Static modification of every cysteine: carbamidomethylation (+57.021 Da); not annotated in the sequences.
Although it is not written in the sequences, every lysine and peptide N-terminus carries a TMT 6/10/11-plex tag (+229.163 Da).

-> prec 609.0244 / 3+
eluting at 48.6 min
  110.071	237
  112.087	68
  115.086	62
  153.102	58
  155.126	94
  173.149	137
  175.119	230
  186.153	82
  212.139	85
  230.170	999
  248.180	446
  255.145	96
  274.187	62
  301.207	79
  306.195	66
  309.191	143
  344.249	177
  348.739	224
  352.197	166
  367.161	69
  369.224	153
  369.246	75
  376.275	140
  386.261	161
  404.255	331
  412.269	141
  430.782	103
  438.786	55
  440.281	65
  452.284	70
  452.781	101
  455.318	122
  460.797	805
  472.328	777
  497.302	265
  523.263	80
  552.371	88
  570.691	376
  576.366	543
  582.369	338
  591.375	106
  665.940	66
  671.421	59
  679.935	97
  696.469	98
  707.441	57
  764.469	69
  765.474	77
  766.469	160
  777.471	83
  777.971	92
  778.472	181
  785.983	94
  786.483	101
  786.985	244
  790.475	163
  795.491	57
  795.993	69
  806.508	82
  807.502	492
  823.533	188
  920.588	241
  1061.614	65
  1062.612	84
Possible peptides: {"RAGPLT[+79.9663]PPKPPR": 0.99}
Formula: C74[13C]8H140N21[15N]2O21P
Error: -1.5 ppm
Intensity explained: 47%
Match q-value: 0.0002
From protein: Disks large homolog 5 (DLG5, Q8TDM6)
Protein positions: 1006-1017
Order not fixed by the main ion series: R1-P4, L5-T6, P8-K9
Fragment matches: 230.170 (whole tag), 460.797 (y6++), 576.366 (p-H3PO4+++), 807.502 (b6-H3PO4), 404.255 (b6-H3PO4++), 497.302 (b3-NH3), 920.588 (y6), 175.119 (y1), 823.533 (y5), 352.197 (y3-NH3), 369.224 (y3), 412.269 (y5++), 452.781 (b7-H3PO4++), 679.935 (b9-H3PO4++), 255.145 (y2-NH3), 552.371 (int PPK), 806.508 (y5-NH3), 452.284 (y6-NH3++), 112.087 (immonium R-NH3), 306.195 (b4++), 440.281 (b2-NH3), 707.441 (b5-NH3)

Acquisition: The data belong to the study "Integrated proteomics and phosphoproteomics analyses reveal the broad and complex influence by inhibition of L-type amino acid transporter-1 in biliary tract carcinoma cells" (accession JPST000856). The sample originates from Homo sapiens. The sample: strain: HuCCT1; material: biliary tract cancer cells; extract: IMAC phosphopeptide enrichment. Proteins were proteolysed with trypsin. Mass spectrometer: Q Exactive.